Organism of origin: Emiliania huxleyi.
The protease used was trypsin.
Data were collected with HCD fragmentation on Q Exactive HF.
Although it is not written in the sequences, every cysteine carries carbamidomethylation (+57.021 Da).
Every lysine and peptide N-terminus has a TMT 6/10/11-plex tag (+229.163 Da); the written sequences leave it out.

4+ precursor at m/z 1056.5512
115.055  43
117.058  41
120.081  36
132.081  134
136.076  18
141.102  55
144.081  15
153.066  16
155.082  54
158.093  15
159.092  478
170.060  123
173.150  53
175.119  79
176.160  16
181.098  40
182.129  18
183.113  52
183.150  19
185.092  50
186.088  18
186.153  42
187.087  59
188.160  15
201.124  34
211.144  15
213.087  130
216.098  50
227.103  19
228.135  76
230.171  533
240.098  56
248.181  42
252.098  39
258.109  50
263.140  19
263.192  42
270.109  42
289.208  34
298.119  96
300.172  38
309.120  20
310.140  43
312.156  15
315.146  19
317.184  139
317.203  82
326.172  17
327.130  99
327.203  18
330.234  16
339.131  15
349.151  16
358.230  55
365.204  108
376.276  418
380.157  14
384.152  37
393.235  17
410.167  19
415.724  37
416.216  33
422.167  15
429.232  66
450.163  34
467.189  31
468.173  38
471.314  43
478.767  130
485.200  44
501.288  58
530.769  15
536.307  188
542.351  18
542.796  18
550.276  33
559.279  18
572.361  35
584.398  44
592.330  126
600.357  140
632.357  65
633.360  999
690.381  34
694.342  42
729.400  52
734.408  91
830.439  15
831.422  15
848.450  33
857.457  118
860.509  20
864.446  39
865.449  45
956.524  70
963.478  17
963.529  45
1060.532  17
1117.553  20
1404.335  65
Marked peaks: y1 at 376.276, y2 at 536.307, y3 at 633.360, y3²⁺ at 317.184, y4 at 734.408, y5 at 848.450, y6 at 963.478, y7 at 1060.532, y7²⁺ at 530.769, y8 at 1117.553, y8²⁺ at 559.279, b1 at 317.203, b3 at 501.288, b4 at 600.357, b5 at 729.400, b6 at 857.457, b7 at 956.524, b16²⁺ at 963.529, y5-H2O at 830.439, y5-NH3 at 831.422, y5-H2O²⁺ at 415.724, y5-NH3²⁺ at 416.216, y8-H2O²⁺ at 550.276, a1 at 289.208, a4 at 572.361, int GP at 155.082, int QG-CO at 158.093, int LS-H2O at 183.113, int PL-CO at 183.150, int PS at 185.092, int QG at 186.088, int LS at 201.124, int PL at 211.144, int PD at 213.087, int NT at 216.098, int QV at 228.135, int EQ-H2O at 240.098, int EQ at 258.109, int GPD at 270.109, int LW at 300.172, int WQ at 315.146, int PLD at 326.172, int PDN at 327.130, int VQV at 327.203, int GPDN at 384.152, imm(W) at 159.092, whole tag at 230.171
Assignment: SPSVEQVQVVLSTEGRPLDADIELWQGPDNTPCK (90%)
Modifications: only the fixed ones; Monoisotopic mass: 4222.1622 Da; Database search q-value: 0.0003; Precursor neutral mass: 4222.176 Da; Order not shown by the fragments: P2-S3, Q8-R16, P17-Q26